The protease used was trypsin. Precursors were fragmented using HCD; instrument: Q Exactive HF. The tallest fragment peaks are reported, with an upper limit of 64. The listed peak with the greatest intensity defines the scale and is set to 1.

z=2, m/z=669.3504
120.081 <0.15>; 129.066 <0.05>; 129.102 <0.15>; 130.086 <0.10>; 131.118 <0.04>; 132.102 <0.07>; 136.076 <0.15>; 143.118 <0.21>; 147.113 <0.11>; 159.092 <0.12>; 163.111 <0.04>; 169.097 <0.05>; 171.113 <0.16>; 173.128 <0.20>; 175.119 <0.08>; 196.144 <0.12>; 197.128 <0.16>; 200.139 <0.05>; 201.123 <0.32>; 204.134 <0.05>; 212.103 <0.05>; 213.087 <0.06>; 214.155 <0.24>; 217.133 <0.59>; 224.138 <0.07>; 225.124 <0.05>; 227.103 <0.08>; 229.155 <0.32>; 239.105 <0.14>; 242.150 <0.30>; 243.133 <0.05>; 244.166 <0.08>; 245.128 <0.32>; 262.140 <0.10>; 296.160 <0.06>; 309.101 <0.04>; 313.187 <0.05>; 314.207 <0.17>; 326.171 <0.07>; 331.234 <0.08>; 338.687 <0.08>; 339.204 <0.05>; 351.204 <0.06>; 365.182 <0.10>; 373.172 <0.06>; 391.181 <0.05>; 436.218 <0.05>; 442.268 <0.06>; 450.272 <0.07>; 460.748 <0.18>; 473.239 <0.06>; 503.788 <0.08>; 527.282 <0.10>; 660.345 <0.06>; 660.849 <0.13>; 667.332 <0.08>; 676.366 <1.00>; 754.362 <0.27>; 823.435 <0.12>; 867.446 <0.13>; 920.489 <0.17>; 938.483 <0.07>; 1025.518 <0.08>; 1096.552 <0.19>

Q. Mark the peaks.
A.
  129.10 y1-H2O
  130.09 y1-NH3
  136.08 imm. Y
  147.11 y1
  214.16 a2
  224.14 b2-H2O
  225.12 b2-NH3
  242.15 b2
  262.14 y2
  296.16 b3-NH3
  313.19 b3
  373.17 y3-H2O
  391.18 y3
  660.35 p-H2O(2+)
  667.33 y5
  754.36 y6
  867.45 y7
  938.48 y8
  1025.52 y9
  1096.55 y10

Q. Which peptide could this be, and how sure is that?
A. {"QLASALSYLEDK": 0.99}